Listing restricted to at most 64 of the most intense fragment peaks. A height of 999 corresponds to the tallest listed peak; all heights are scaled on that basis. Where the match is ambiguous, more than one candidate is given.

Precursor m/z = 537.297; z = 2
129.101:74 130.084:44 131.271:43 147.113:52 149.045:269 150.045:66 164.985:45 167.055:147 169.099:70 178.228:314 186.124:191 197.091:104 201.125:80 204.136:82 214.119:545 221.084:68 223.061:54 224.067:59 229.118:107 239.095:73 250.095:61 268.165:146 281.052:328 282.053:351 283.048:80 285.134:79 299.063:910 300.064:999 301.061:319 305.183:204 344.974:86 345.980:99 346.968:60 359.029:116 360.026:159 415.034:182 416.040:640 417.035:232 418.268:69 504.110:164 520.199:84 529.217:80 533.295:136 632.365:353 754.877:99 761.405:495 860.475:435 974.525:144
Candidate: VNVEVDITGK
Conf.: firm
Close rivals: none close
Monoisotopic mass: 1072.5764 Da
Backbone bonds with an ion: 9 of 9
From protein: Uncharacterized protein (I4F81_001481, A0ACC3BMB0)
Residues: 280-289
Peak labels: y1-18 = 129.101 | y1-17 = 130.084 | y1 = 147.113 | a2 = 186.124 | b2-17 = 197.091 | y2 = 204.136 | b2 = 214.119 | y3 = 305.183 | y4 = 418.268 | y5 = 533.295 | y6 = 632.365 | y7 = 761.405 | y8 = 860.475 | y9 = 974.525

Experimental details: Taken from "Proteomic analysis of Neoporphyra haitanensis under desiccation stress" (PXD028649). The sample was taken from Pyropia haitanensis. Sample details: material: thalli; treatment: hydrated (control). Protease for the digest: trypsin. Precursors were fragmented using HCD; instrument: Orbitrap Fusion Lumos.